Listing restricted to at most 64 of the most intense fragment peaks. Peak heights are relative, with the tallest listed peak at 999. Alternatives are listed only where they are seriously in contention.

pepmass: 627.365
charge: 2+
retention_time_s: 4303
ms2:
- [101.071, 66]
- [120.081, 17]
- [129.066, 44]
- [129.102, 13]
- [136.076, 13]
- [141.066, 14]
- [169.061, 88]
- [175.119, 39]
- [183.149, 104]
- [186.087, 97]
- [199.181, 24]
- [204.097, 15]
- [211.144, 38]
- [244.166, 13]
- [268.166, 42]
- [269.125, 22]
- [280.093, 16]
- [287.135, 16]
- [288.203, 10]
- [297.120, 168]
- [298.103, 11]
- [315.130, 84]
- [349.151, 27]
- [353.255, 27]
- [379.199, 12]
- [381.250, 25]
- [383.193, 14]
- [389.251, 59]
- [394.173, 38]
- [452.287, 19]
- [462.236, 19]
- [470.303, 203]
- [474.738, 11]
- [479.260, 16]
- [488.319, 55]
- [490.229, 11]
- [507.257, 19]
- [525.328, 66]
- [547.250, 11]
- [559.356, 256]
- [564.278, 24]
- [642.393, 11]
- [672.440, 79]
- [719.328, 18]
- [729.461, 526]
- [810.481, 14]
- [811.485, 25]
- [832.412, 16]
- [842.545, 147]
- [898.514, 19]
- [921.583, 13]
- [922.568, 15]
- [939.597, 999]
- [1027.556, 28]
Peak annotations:
mz,ion
175.119,y1 +R
288.203,y2 +L
389.251,y3 +T
488.319,y4 +V
559.356,y5 +A
672.440,y6 +I
729.461,y7 +G
842.545,y8 +L
939.597,y9 +P
470.303,y9 2+
315.130,b3 +EGQ
921.583,y9-H2O
922.568,y9-NH3
525.328,y10-H2O 2+
169.061,b2-H2O
297.120,b3-H2O
298.103,b3-NH3
394.173,b4-H2O
507.257,b5-H2O
564.278,b6-H2O
287.135,a3
183.149,PL-CO internal
186.087,GQ internal
211.144,PL internal
268.166,PLG internal
381.250,PLGI internal
452.287,PLGIA internal
101.071,Imm-Q
Proposed sequence: EGQPLGIAVTLR
How sure: very high, 99%
Elemental formula: C55H96N16O17 | Share of listed intensity explained: 88% | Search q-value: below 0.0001 | Taxon: Pisum sativum | Observed mass: 1252.715 Da

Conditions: The sample is from Lathyrus oleraceus. Cleaved with trypsin. Data acquired on Orbitrap Eclipse.